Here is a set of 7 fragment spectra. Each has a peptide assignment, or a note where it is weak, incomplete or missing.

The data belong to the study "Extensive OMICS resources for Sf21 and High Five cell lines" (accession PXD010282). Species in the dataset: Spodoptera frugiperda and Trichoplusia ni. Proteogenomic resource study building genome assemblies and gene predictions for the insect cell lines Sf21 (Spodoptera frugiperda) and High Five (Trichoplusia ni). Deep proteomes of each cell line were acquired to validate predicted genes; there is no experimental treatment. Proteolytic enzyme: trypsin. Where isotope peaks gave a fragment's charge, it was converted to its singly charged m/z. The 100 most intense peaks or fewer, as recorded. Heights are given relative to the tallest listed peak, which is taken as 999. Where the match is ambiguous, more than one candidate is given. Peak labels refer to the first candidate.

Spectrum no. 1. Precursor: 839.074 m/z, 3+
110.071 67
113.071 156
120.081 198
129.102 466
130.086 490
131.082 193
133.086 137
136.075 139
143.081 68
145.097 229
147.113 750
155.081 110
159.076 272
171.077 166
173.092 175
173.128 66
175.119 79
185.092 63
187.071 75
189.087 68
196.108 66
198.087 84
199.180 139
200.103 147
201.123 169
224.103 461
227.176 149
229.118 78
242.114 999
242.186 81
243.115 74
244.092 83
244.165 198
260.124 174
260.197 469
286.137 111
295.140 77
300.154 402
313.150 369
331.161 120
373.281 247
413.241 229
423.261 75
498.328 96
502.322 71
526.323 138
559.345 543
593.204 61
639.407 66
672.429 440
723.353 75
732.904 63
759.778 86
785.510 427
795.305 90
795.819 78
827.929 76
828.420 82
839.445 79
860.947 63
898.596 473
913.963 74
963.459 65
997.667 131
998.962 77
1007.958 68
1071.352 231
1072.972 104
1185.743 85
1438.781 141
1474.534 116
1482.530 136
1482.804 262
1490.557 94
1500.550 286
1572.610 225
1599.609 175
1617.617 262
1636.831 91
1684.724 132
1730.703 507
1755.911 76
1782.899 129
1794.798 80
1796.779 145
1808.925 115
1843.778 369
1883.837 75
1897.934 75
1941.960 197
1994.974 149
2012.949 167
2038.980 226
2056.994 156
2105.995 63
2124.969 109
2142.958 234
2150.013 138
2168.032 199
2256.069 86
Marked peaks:
147.11: y1
260.20: y2
373.28: y3
502.32: y4
559.35: y5
672.43: y6
785.51: y7
898.60: y8
997.67: y9
1185.74: y11
827.93: y16++
1755.91: y17
1941.96: y19
2056.99: y20
159.08: b2
260.12: b3
331.16: b4
1071.35: b11
1617.62: b17
1730.70: b18
1843.78: b19
129.10: y1-H2O
130.09: y1-NH3
242.19: y2-H2O
1636.83: y16-H2O
1808.93: y18-H2O
2038.98: y20-H2O
2168.03: y21-NH3
242.11: b3-H2O
313.15: b4-H2O
1500.55: b16-H2O
1599.61: b17-H2O
131.08: a2
145.10: int(TA-CO)
155.08: int(TA-H2O)
171.08: int(ST-H2O)
173.09: int(TA)
173.13: int(TV-CO)
187.07: int(DA)
189.09: int(ST)
199.18: int(LL-CO)
200.10: int(AQ)
201.12: int(TV)
227.18: int(LL)
244.09: int(QD)
300.15: int(IGE)
413.24: int(LIGE)
243.12: b3-H2O M+1
Candidate sequences:
#1 ASTAQDDATGDGTTSTVLLIGELLK, carrying a calcium ion in place of two protons (+37.947 Da) at an undetermined site | 90%

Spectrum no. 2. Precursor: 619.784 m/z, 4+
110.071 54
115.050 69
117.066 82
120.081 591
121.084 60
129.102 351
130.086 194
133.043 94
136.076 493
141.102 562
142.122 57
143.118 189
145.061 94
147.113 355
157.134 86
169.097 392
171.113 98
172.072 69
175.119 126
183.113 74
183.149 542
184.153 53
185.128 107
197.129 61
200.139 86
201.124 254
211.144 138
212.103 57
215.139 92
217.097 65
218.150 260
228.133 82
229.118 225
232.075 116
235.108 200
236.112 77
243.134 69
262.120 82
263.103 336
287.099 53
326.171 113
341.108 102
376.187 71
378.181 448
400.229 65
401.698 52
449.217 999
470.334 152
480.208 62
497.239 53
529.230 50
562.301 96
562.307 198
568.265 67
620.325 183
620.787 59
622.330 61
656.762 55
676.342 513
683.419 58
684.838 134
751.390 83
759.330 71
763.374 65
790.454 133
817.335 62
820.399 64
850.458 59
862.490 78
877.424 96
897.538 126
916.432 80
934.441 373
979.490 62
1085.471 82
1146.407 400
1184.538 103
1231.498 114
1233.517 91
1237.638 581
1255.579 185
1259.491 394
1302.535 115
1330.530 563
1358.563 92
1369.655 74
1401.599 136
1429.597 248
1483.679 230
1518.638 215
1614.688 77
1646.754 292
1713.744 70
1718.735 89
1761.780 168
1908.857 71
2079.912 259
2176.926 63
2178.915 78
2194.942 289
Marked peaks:
147.11: y1
218.15: y2
378.18: y3
449.22: y4
562.30: y5
676.34: y7
763.37: y8
820.40: y9
877.42: y10
934.44: y11
1483.68: y16
1646.75: y17
1761.78: y18
1908.86: y19
2079.91: y21
2194.94: y22
169.10: b2
1146.41: b10
1259.49: b11
1330.53: b12
1429.60: b13
1713.74: b17
129.10: y1-H2O
130.09: y1-NH3
200.14: y2-H2O
201.12: y2-NH3
401.70: y9-H2O++
916.43: y11-H2O
2176.93: y22-H2O
141.10: a2
1231.50: a11
1302.54: a12
1401.60: a13
115.05: int(GG)
117.07: int(GS-CO)
143.12: int(AV-CO)
145.06: int(GS)
157.13: int(LA-CO)
171.11: int(AV)
172.07: int(GN)
183.15: int(PI-CO)
185.13: int(LA)
211.14: int(PI)
228.13: int(IGG)
229.12: int(ID)
232.08: int(AC[Carbamidomethyl])
235.11: int(FD-CO)
262.12: int(NF)
263.10: int(FD)
287.10: int(DGN)
326.17: int(PID)
497.24: int(PIDGN)
120.08: F immonium
133.04: C(cam) immonium
136.08: Y immonium
121.08: F immonium M+1
184.15: int(PI-CO) M+1
236.11: int(FD-CO) M+1
Candidate sequences:
#1 APIDGNFDYDLAVIGGGSGGLAC[Carbamidomethyl]AK, carrying a calcium ion in place of two protons (+37.947 Da) at an undetermined site | 90%

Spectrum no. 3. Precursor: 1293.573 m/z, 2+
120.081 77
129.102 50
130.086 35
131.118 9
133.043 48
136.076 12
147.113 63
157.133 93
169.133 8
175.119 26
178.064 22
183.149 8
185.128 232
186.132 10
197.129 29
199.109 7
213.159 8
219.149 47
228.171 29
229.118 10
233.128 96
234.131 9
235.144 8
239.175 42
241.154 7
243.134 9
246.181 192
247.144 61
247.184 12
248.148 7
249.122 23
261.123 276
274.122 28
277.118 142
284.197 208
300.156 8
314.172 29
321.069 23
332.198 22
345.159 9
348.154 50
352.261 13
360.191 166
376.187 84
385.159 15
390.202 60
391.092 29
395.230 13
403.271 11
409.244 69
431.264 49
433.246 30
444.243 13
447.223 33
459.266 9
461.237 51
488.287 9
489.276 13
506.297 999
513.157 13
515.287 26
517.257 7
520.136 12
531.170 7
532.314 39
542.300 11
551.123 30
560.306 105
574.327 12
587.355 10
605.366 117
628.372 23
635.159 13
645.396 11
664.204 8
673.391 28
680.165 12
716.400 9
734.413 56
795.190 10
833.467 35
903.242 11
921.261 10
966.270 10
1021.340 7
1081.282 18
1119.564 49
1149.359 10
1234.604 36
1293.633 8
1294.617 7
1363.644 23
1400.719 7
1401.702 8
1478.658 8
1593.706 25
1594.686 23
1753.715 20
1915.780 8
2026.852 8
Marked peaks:
147.11: y1
246.18: y2
409.24: y3
506.30: y4
605.37: y5
734.41: y6
833.47: y7
1119.56: y10
1234.60: y11
1363.64: y12
1478.66: y13
1593.71: y14
1753.72: y15
2026.85: y17
185.13: b2
284.20: b3
431.26: b4
560.31: b5
673.39: b6
129.10: y1-H2O
130.09: y1-NH3
228.17: y2-H2O
488.29: y4-H2O
489.28: y4-NH3
716.40: y6-H2O
542.30: b5-H2O
157.13: a2
403.27: a4
532.31: a5
645.40: a6
169.13: int(VP-CO)
197.13: int(VP)
213.16: int(LV)
219.15: int(VF-CO)
229.12: int(VE)
233.13: int(PY-CO)
243.13: int(EL)
247.14: int(VF)
249.12: int(FE-CO)
261.12: int(PY)
274.12: int(LC[Carbamidomethyl])
277.12: int(FE)
321.07: int(C[Carbamidomethyl]C[Carbamidomethyl])
360.19: int(VPY)
376.19: int(VFE)
390.20: int(FEL)
391.09: int(C[Carbamidomethyl]N[Deamidated]D)
520.14: int(C[Carbamidomethyl]N[Deamidated]DE)
551.12: int(C[Carbamidomethyl]C[Carbamidomethyl]N[Deamidated]D)
120.08: F immonium
133.04: C(cam) immonium
136.08: Y immonium
186.13: b2 M+1
234.13: int(PY-CO) M+1
247.18: y2 M+1
248.15: int(VF) M+1
Candidate sequences:
#1 ALVFELC[Carbamidomethyl]C[Carbamidomethyl]N[Deamidated]DEDGNDVEVPYVK | 95%

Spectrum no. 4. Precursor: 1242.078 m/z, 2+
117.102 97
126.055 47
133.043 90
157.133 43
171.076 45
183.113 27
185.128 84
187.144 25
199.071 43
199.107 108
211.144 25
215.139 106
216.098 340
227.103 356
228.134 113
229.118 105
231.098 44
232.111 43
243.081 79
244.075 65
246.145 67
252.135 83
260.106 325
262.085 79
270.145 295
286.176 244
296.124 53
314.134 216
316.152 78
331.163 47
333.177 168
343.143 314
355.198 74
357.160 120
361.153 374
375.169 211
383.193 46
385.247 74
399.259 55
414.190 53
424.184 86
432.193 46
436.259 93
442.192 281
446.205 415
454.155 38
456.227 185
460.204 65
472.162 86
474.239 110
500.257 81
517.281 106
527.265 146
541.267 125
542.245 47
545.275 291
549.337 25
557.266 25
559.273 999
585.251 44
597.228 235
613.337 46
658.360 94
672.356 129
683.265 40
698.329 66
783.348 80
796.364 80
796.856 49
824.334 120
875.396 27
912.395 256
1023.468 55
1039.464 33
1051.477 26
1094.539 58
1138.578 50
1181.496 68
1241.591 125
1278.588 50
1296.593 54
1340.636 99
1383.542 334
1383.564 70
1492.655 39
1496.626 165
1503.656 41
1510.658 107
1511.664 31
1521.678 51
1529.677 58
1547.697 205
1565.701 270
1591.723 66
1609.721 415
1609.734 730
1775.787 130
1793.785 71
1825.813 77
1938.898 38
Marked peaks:
246.15: y2
333.18: y3
559.27: y5
672.36: y6
1340.64: y12
1609.73: y15
1825.81: y17
1938.90: y18
260.11: b2
361.15: b3
474.24: b4
545.28: b5
658.36: b6
1383.54: b13
1496.63: b14
1609.72: b15
228.13: y2-H2O
229.12: y2-NH3
316.15: y3-NH3
541.27: y5-H2O
542.25: y5-NH3
343.14: b3-H2O
456.23: b4-H2O
527.27: b5-H2O
1793.79: b17-H2O
232.11: a2
517.28: a5
286.18: int(TLA)
296.12: int(TDP-H2O)
314.13: int(TDP)
357.16: int(C[Carbamidomethyl]TL-H2O)
375.17: int(C[Carbamidomethyl]TL)
399.26: int(TLAI)
442.19: int(PESQ)
446.21: int(C[Carbamidomethyl]TLA)
133.04: C(cam) immonium
Candidate sequences:
#1 VC[Carbamidomethyl]TLAITDPGDSDIITTLPESQV, carrying a calcium ion in place of two protons (+37.947 Da) at an undetermined site | 90%

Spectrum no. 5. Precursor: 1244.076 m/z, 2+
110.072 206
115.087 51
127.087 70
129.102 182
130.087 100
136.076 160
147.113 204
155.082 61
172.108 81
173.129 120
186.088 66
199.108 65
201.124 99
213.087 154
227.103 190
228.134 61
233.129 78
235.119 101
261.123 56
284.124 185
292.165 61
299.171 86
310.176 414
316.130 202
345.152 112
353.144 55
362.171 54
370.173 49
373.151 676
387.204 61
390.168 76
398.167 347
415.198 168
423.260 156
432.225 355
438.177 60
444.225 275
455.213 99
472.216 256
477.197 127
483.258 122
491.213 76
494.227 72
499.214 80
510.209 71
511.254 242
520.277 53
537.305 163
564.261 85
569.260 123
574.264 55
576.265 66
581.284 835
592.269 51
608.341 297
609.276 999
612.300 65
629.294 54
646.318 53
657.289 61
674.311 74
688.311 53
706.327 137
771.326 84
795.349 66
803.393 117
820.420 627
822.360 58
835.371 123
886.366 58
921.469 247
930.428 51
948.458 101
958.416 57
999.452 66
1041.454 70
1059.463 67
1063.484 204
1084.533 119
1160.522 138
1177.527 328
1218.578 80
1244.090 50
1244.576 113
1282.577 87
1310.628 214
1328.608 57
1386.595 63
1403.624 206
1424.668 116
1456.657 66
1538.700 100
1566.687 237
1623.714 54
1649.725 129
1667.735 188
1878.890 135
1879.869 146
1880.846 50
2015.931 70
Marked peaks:
147.11: y1
310.18: y2
423.26: y3
537.31: y4
608.34: y5
820.42: y7
921.47: y8
1084.53: y9
1310.63: y11
1424.67: y12
1878.89: y16
2015.93: y17
155.08: b2
373.15: b3
472.22: b4
609.28: b5
706.33: b6
835.37: b7
948.46: b8
1063.48: b9
1177.53: b10
1403.62: b12
1566.69: b13
1667.74: b14
129.10: y1-H2O
130.09: y1-NH3
292.17: y2-H2O
520.28: y4-NH3
803.39: y7-NH3
1386.60: b12-NH3
1649.73: b14-H2O
127.09: a2
345.15: a3
444.23: a4
581.28: a5
1538.70: a13
186.09: int(AN)
199.11: int(TP)
213.09: int(PD)
227.10: int(PE)
228.13: int(NL)
235.12: int(HP)
284.12: int(PDA)
299.17: int(ANL)
316.13: int(PW[Dioxidation])
362.17: int(YTP)
390.17: int(PEY)
398.17: int(PDAN)
415.20: int(PW[Dioxidation]V)
455.21: int(PEID)
477.20: int(YTPD)
491.21: int(PEYT)
511.25: int(PDANL)
569.26: int(PEIDN)
674.31: int(PDANLY)
110.07: H immonium
136.08: Y immonium
Candidate sequences:
#1 GPW[Dioxidation]VHPEIDNPEYTPDANLYK | 90%

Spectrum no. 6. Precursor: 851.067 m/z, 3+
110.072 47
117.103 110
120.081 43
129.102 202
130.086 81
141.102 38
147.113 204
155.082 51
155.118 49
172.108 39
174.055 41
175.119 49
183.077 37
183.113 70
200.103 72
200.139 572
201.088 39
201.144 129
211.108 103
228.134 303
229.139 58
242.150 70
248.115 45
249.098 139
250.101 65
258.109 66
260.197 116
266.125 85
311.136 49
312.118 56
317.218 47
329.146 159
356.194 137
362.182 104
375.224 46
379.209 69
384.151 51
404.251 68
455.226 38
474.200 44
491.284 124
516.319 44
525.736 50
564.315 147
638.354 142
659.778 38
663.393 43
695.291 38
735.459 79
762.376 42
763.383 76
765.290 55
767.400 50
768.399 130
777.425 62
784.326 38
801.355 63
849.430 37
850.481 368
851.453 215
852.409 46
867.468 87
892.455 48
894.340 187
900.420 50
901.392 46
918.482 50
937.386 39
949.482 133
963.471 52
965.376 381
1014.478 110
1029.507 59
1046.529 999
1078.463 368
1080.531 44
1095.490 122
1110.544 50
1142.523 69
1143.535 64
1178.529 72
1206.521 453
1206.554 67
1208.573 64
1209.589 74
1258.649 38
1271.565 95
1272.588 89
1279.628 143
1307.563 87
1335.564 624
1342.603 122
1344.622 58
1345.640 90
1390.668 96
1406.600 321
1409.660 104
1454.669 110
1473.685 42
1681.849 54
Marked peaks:
147.11: y1
564.32: y5
777.43: y7
892.46: y8
949.48: y9
1046.53: y10
894.34: b7
965.38: b8
1078.46: b9
1206.52: b10
1335.56: b11
1406.60: b12
129.10: y1-H2O
130.09: y1-NH3
1029.51: y10-NH3
1209.59: y22-H2O++
1142.52: b10-CH4SO
1271.57: b11-CH4SO
659.78: b11-NH3++
1342.60: b12-CH4SO
695.29: b12-NH3++
937.39: a8
1178.53: a10
1307.56: a11
155.08: int(PG)
183.08: int(EA-H2O)
201.09: int(EA)
242.15: int(LQ)
258.11: int(QE)
311.14: int(QEA-H2O)
329.15: int(QEA)
384.15: int(PGDN)
110.07: H immonium
120.08: F immonium
1143.54: b10-CH4SO M+1
Candidate sequences:
#1 [Formyl]-SVEM[Oxidation]HHEALQEAVPGDNVGFNVK | 85%

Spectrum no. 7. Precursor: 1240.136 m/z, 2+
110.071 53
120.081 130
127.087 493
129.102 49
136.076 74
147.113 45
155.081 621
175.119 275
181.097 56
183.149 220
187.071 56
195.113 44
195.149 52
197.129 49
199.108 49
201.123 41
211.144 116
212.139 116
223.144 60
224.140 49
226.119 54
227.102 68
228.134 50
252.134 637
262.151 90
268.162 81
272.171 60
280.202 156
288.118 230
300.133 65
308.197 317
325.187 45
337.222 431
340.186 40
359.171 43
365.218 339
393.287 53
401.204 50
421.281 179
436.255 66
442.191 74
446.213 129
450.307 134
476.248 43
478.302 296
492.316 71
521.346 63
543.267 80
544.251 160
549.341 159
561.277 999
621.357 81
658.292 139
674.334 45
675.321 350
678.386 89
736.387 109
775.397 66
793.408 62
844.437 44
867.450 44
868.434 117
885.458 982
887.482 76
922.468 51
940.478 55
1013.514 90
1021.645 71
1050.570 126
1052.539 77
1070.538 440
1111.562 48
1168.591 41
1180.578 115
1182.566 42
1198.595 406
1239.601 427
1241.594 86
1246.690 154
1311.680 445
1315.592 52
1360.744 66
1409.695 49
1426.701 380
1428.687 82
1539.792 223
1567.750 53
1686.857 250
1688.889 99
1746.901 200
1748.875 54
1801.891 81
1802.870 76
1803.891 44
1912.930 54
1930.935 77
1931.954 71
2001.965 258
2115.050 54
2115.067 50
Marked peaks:
175.12: y1
262.15: y2
561.28: y4
675.32: y5
885.46: y7
1013.51: y8
1070.54: y9
1198.60: y10
1311.68: y11
1426.70: y12
1539.79: y13
1686.86: y14
1801.89: y15
1930.94: y16
2001.97: y17
2115.05: y18
155.08: b2
252.13: b3
365.22: b4
478.30: b5
549.34: b6
678.39: b7
793.41: b8
940.48: b9
1168.59: b11
446.21: y3-H2O
543.27: y4-H2O
544.25: y4-NH3
658.29: y5-NH3
867.45: y7-H2O
868.43: y7-NH3
1180.58: y10-H2O
1912.93: y16-H2O
775.40: b8-H2O
922.47: b9-H2O
127.09: a2
224.14: a3
337.22: a4
450.31: a5
521.35: a6
183.15: int(PI-CO)
195.11: int(PP)
211.14: int(PI)
226.12: int(QP)
228.13: int(IN)
300.13: int(PW[Oxidation])
308.20: int(PPI)
325.19: int(PIN)
421.28: int(PPIL)
492.32: int(PPILA)
621.36: int(PPILAE)
120.08: F immonium
1931.95: y16 M+1
Candidate sequences:
#1 GPPILAEDFLDIQGQPINPW[Oxidation]SR | 65%
#2 GPPILAEDFLDIQGQPINP[Oxidation]WSR | 10%
These differ only in where the modification sits.